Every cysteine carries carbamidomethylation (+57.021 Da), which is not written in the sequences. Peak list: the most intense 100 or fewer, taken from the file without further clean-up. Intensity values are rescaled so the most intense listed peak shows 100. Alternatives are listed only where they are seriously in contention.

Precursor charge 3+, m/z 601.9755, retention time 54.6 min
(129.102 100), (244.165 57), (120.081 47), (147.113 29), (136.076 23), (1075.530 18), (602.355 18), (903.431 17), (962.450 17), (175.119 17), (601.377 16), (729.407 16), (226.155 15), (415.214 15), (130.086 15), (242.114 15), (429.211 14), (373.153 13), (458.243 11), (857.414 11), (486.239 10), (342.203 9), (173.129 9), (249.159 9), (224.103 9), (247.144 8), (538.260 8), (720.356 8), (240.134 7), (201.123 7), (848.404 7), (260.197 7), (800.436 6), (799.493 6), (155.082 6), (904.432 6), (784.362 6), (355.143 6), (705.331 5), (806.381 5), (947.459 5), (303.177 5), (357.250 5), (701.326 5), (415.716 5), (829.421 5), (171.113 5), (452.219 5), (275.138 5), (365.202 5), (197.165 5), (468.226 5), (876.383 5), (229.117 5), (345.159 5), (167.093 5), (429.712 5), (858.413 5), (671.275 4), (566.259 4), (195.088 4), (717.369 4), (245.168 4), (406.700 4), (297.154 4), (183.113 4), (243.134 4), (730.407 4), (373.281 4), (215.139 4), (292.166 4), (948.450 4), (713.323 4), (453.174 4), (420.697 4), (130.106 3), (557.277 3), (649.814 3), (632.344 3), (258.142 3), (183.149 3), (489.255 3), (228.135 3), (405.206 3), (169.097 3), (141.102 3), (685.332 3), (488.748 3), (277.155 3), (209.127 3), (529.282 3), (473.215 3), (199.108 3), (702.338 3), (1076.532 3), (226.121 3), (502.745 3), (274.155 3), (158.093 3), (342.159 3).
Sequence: KYIEEGHFAPGSMLPK - 0.99
Modifications: none
Calculated mass: 1802.9025 Da
Error: +1.2 ppm
Share of listed intensity explained: 54%
Bond coverage: 9 of 15
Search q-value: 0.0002
Precursor neutral mass: 1802.905 Da
Order taken from the database: K1-Y2, I3-G6, G11-M13
Assigned peaks: {"120.08": "immonium F", "129.10": "y1-H2O", "130.09": "y1-NH3", "130.11": "y1-H2O isotope", "136.08": "immonium Y", "147.11": "y1", "224.10": "int PGS-H2O", "226.12": "int APG", "226.16": "y2-H2O", "242.11": "int PGS", "244.17": "y2", "245.17": "y2 isotope", "274.16": "b2-H2O", "275.14": "b2-NH3", "292.17": "b2", "342.16": "int GHF", "357.25": "y3", "365.20": "y7^2", "373.15": "int PGSM", "420.70": "b7-NH3^2", "429.21": "b7^2", "429.71": "b7^2 isotope", "453.17": "int EEGH", "486.24": "int PGSML", "502.75": "b8^2", "538.26": "b9^2", "632.34": "y6", "649.81": "b12-H2O^2", "720.36": "b6", "800.44": "y8", "829.42": "a7", "857.41": "b7", "858.41": "b7 isotope", "1075.53": "b9", "1076.53": "b9 isotope"}

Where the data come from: The sample is from Treponema denticola ATCC 35405. Sample conditions: strain: ATCC 35405. Digestion: trypsin. Recorded on Q Exactive.